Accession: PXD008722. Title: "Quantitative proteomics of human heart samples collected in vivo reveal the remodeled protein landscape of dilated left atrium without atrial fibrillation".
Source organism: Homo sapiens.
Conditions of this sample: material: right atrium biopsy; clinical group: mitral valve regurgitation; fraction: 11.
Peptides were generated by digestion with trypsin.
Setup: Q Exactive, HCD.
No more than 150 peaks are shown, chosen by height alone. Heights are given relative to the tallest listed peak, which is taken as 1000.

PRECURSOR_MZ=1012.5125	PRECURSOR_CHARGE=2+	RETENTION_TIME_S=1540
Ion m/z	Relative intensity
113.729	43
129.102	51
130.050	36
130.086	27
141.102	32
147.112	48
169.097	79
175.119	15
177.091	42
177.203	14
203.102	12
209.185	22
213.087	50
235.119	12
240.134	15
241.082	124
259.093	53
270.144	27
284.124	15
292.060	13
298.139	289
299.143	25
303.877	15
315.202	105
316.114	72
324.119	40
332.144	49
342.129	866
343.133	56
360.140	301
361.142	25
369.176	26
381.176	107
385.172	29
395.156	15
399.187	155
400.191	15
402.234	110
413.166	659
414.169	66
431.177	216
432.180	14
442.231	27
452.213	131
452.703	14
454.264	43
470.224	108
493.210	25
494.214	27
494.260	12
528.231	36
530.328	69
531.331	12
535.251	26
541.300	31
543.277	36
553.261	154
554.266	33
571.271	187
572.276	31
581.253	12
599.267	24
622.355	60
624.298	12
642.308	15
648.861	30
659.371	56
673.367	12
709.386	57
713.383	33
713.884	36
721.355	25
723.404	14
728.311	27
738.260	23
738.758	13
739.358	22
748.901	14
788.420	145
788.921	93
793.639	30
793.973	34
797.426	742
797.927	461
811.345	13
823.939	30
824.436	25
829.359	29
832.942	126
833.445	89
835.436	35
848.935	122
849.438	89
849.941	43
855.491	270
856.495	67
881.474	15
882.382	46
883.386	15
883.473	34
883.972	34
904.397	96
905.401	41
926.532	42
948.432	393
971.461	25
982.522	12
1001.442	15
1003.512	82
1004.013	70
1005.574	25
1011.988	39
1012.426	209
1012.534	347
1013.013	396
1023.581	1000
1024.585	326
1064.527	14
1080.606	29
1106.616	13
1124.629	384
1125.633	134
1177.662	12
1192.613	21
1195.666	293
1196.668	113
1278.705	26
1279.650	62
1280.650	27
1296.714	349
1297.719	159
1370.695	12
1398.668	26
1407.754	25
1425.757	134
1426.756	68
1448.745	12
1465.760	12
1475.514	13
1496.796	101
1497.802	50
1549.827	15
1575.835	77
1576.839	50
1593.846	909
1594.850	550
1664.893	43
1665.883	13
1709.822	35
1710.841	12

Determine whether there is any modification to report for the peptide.
Yes, the peptide carries acetylation on the N-terminus.

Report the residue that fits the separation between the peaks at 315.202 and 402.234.
The interval measures 87.032 and matches serine (S), residue mass 87.032.

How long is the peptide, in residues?
It contains 20 residues.

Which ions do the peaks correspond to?
y_1 at 147.112, y_3 at 315.202, y_4 at 402.234, y_5 at 530.328, y_6 at 659.371, y_8 at 855.491, y_9 at 926.532, y_10 at 1023.581, y_11 at 1124.629, y_12 at 1195.666, y_13 at 1296.714, y_13^2 at 648.861, y_14 at 1425.757, y_14^2 at 713.383, y_15 at 1496.796, y_15^2 at 748.901, y_16 at 1593.846, y_16^2 at 797.426, y_17 at 1664.893, y_17^2 at 832.942, y_18^2 at 883.473, b_1 at 130.050, b_2 at 259.093, b_3 at 360.140, b_4 at 431.177, b_5 at 528.231, b_6 at 599.267, b_7 at 728.311, b_8 at 829.359, b_10 at 1001.442, b_17 at 1709.822, y_1-H2O at 129.102, y_1-NH3 at 130.086, y_10-H2O at 1005.574, y_11-H2O at 1106.616, y_12-H2O at 1177.662, y_13-H2O at 1278.705, y_14-H2O at 1407.754, y_16-H2O at 1575.835, y_16-H2O^2 at 788.420, y_17-H2O^2 at 823.939, b_2-H2O at 241.082, b_3-H2O at 342.129, b_4-H2O at 413.166, b_6-H2O at 581.253, b_8-H2O at 811.345, b_9-H2O at 882.382, a_3 at 332.144, a_6 at 571.271, p-H2O^2 at 1003.512, int. AP-CO at 141.102, int. AP at 169.097, int. APA at 240.134, int. TAP at 270.144, int. PAE at 298.139, int. APAE at 369.176, int. ETAP at 399.187, int. EKSP at 442.231, int. PVEK at 454.264, int. PAETA at 470.224, int. PAPVE at 494.260, int. PVEKS at 541.300, int. PAPVEK at 622.355, int. PAE 13C at 299.143, b_3-H2O 13C at 343.133, b_3 13C at 361.142, int. ETAP 13C at 400.191, b_4-H2O 13C at 414.169, b_4 13C at 432.180, y_5 13C at 531.331, a_6 13C at 572.276, y_14^2 13C at 713.884, y_16-H2O^2 13C at 788.921, y_16^2 13C at 797.927, y_17-H2O^2 13C at 824.436, y_17^2 13C at 833.445, y_8 13C at 856.495, b_9-H2O 13C at 883.386, y_18^2 13C at 883.972, p-H2O^2 13C at 1004.013, y_10 13C at 1024.585, y_11 13C at 1125.633, y_12 13C at 1196.668, y_13 13C at 1297.719, y_14 13C at 1426.756, y_15 13C at 1497.802, y_16-H2O 13C at 1576.839, y_16 13C at 1594.850, y_17 13C at 1665.883

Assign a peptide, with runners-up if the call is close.
(+42.01)-SETAPAETATPAPVEKSPAK
Confidence: firm, 99%
Alternative assignments: -

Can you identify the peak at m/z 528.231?
At m/z 528.231: b_5, corresponding to the first 5 residues (SETAP), charge 1+.

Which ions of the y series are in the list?
y1, y3, y4, y5, y6, y8, y9, y10, y11, y12, y13, y14, y15, y16, y17 and y18.